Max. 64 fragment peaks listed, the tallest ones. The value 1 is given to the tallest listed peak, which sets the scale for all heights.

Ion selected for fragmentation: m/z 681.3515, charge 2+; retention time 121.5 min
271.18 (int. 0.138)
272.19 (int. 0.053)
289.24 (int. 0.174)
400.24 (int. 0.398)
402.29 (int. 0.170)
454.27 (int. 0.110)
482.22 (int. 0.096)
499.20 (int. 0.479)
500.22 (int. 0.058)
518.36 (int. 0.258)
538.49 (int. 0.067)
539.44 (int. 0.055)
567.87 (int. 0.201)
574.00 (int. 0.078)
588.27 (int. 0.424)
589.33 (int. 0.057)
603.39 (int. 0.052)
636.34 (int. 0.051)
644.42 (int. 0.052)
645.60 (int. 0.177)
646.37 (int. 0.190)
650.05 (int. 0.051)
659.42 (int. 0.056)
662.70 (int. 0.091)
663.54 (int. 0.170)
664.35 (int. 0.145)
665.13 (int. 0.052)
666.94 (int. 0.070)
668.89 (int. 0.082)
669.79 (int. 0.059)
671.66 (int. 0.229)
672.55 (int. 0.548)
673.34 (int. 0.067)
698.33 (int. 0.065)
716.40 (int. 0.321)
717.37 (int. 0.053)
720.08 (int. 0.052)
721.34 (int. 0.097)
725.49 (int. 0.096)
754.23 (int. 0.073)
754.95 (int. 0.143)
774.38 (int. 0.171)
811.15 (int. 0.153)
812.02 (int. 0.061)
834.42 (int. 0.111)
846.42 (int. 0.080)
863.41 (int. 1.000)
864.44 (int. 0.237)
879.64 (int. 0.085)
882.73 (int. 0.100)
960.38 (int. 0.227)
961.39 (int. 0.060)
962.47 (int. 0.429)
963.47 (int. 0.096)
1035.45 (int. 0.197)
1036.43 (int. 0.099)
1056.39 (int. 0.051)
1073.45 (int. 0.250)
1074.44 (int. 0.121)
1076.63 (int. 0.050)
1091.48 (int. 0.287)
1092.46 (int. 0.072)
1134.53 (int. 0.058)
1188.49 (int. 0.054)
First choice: (+57.02)-VNEVFQWLNR (very likely)
Molecular formula: C62H92N18O17
Bonds covered: 8 of 9
Organism: Magallana gigas
Measured neutral mass: 1360.688 Da
Order taken from the database: N9-R10
Peak identities:
289.24 y2
402.29 y3
588.27 y4
716.40 y5
863.41 y6
962.47 y7
1091.48 y8
603.39 y9++
400.24 b3
499.20 b4
646.37 b5
774.38 b6
960.38 b7
1073.45 b8
698.33 y5-H2O
846.42 y6-NH3
1188.49 y9-NH3
482.22 b4-NH3
1056.39 b8-NH3
271.18 b2 or y2-H2O
672.55 precursor-H2O++
500.22 b4 isotope
589.33 y4 isotope
717.37 y5 isotope
864.44 y6 isotope
961.39 b7 isotope
963.47 y7 isotope
1074.44 b8 isotope
1092.46 y8 isotope

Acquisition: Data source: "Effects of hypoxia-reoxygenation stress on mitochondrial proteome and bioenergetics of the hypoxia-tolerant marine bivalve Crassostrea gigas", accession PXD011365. Organism(s): Magallana gigas. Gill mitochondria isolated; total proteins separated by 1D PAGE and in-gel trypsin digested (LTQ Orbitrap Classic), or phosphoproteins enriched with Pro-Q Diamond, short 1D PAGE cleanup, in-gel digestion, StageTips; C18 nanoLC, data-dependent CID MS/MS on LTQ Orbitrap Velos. Sample details: material: gill mitochondria; extract: phosphoprotein-enriched mitochondrial proteins. Proteins were cut into peptides with trypsin. Fragmented by CID. Fragment masses are of low resolution, good to about 0.5 m/z.